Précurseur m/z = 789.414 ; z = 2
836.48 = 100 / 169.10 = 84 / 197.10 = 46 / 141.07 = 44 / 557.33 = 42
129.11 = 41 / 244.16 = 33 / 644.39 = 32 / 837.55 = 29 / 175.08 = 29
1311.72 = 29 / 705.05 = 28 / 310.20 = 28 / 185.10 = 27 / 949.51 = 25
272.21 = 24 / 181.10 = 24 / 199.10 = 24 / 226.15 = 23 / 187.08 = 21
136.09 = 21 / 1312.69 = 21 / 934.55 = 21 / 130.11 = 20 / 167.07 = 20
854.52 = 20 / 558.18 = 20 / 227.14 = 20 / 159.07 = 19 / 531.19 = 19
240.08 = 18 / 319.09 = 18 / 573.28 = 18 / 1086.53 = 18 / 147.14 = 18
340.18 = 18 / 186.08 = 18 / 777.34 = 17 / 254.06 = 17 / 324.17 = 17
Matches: {"APPQHLPLS(ph)PALTR": "98%"}
Formula: C68H113N20O21P
Monoisotopic mass: 1576.8127 Da
Share of listed intensity explained: 50%
Cleavages seen: 7 of 13
Observed mass: 1576.813 Da
Marked peaks: y1 175.08 | y5 557.33 | y8 934.55 | y11 1312.69 | b2 169.10 | b5 531.19 | b6 644.39 | b8 854.52 | y8-98 836.48 | y9-98 949.51 | y10-98 1086.53 | y12-98 1311.72 | y13-98(2+) 705.05 | a2 141.07 | y5 13C 558.18 | y8-98 13C 837.55

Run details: The sample originates from Mus musculus. Analysis was carried out on Orbitrap Fusion Lumos. The fragment scans are low resolution (about ±0.5 m/z).